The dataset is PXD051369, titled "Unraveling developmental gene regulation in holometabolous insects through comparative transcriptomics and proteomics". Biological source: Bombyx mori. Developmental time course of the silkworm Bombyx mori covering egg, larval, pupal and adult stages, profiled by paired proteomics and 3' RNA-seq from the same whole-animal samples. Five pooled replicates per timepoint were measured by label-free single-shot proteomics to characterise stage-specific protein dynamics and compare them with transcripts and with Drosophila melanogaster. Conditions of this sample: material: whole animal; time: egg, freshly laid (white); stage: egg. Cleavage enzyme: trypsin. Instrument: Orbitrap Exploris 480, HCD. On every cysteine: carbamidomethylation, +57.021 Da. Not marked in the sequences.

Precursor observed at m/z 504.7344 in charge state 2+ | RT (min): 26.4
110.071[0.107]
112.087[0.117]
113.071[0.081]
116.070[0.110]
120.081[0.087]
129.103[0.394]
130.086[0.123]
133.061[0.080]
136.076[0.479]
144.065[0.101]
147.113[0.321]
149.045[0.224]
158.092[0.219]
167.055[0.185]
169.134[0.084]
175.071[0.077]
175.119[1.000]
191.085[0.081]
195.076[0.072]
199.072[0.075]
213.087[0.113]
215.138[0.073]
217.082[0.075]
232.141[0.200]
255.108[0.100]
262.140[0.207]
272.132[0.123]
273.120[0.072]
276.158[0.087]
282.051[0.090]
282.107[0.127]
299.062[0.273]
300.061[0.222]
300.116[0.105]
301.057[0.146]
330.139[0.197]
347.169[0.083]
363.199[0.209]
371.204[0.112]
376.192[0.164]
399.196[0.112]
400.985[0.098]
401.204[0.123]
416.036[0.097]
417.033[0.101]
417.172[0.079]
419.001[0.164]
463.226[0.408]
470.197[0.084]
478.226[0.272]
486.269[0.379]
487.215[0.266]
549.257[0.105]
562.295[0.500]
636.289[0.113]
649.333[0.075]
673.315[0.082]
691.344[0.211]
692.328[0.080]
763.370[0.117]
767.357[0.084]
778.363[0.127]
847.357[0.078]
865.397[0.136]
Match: [Acetyl]-TSSEVSSNR [0.99]
Mods: acetylation on the N-terminus
Molecular formula: C38H65N13O19
Calculated monoisotopic mass: 1007.4520 Da
Mass error: +2.3 ppm
Backbone bonds with an ion: 7 of 8
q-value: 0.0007
From protein: RNA helicase (692360, Q0PZE7)
Location: 2-10
Taxon: Bombyx mori
Measured neutral mass: 1007.454 Da
Order not shown by the fragments: S7-N8
Peak identities: imm. R-17 (112.087); a1 (116.070); b1 (144.065); y1-17 (158.092); y1 (175.119); b2-18 (213.087); y2-17 (272.132); b3-18 (300.116); y3 (376.192); y4 (463.226); y5 (562.295); y6-18 (673.315); y6 (691.344); y7 (778.363); y8 (865.397)